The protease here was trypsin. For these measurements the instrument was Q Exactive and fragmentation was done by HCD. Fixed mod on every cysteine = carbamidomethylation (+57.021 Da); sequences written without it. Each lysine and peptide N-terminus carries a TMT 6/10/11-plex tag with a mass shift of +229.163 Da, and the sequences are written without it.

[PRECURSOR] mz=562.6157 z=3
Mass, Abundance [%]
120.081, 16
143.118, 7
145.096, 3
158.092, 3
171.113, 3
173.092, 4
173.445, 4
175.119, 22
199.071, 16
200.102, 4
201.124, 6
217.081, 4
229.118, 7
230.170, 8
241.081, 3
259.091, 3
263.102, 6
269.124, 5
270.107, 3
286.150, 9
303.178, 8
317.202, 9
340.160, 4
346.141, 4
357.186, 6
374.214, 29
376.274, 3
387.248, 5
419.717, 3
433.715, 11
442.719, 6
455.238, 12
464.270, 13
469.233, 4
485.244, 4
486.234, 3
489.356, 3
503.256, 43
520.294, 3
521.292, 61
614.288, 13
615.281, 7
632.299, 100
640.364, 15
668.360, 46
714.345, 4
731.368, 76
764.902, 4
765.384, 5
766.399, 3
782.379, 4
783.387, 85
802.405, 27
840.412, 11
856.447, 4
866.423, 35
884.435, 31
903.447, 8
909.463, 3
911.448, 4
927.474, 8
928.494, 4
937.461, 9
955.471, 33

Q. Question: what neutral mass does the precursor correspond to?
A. 1684.825 Da. Working: subtract the proton mass 1.00728 from the m/z, then multiply by 3.

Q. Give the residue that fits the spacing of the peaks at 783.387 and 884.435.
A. The residue mass of threonine (T) is 101.048, which matches the gap of 101.048.

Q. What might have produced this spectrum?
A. SFGFDTAVEEAQR (0.99)

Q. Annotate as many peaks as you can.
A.
120.081	F immonium
143.118	internal AV-28
145.096	internal TA-28
158.092	y(1)-17
171.113	internal AV
173.092	internal TA
175.119	y(1)
199.071	internal DT-18
200.102	internal AQ
201.124	internal VE-28
217.081	internal DT
229.118	internal VE
230.170	tag ion
241.081	internal EE-18
259.091	internal EE
263.102	internal FD
286.150	y(2)-17
303.178	y(2)
317.202	b(1)
357.186	y(3)-17
374.214	y(3)
464.270	b(2)
485.244	y(4)-18
486.234	y(4)-17
503.256	y(4)
521.292	b(3)
614.288	y(5)-18
632.299	y(5)
640.364	a(4)
668.360	b(4)
714.345	y(6)-17
731.368	y(6)
765.384	b(5)-18
783.387	b(5)
802.405	y(7)
866.423	b(6)-18
884.435	b(6)
903.447	y(8)
927.474	a(7)
937.461	b(7)-18
955.471	b(7)